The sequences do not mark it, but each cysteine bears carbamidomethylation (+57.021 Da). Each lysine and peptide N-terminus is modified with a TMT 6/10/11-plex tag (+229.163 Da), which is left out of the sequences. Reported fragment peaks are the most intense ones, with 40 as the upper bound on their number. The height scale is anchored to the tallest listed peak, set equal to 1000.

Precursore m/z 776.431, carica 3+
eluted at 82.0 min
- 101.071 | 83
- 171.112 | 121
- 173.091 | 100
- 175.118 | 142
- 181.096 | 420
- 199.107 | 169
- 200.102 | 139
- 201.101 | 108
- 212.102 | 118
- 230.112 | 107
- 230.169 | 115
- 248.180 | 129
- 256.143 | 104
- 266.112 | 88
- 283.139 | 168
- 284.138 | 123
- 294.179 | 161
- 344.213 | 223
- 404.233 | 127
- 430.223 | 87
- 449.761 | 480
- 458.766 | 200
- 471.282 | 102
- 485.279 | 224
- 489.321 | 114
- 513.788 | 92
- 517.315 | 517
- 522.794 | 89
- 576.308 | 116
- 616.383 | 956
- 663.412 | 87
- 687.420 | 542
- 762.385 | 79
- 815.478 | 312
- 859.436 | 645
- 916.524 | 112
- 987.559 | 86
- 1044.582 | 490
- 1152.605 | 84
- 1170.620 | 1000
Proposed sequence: SSIVAQTAGIPTLPWSGSGLR (confident)
Molecular formula: C101[13C]4H172N27[15N]O31 | Calculated mass: 2326.2848 Da | Intensity explained: 77% | Backbone bonds with an ion: 13 of 20 | From protein: Acetyl-CoA carboxylase 1 (Acaca, Q5SWU9) | Organism: Mus musculus | Peptide ends: one end was not made by the enzyme | Stretches of unproven order: S1-S2, P11-L13, S16-L20
Fragment ions:
Q immonium: 101.071
int. VA: 171.112
int. TA: 173.091
y1: 175.118
int. PT-H2O: 181.096
int. PT: 199.107
int. AQ: 200.102
int. QT-H2O: 212.102
int. QT: 230.112
whole tag: 230.169
int. PW-CO: 256.143
int. PW: 284.138
b2: 404.233
y8(2+): 430.223
a3: 489.321
b3: 517.315
y6: 576.308
b4: 616.383
b5: 687.420
y7: 762.385
b6: 815.478
y8: 859.436
b7: 916.524
b8: 987.559
b9: 1044.582
y11-H2O: 1152.605
y11: 1170.620

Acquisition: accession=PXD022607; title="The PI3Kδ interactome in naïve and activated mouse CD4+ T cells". Taxonomy: Mus musculus. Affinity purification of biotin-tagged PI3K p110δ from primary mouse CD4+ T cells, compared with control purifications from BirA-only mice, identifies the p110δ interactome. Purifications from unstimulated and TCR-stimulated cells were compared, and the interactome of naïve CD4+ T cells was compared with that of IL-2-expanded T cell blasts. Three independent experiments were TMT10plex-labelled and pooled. Conditions of this sample: material: CD4+ T cell blasts; extract: streptavidin affinity purification; mixed: p110δ-AviTag vs control pull-down, unstimulated vs TCR-stimulated. The sample was digested using trypsin. Recorded with HCD fragmentation (instrument: Q Exactive Plus).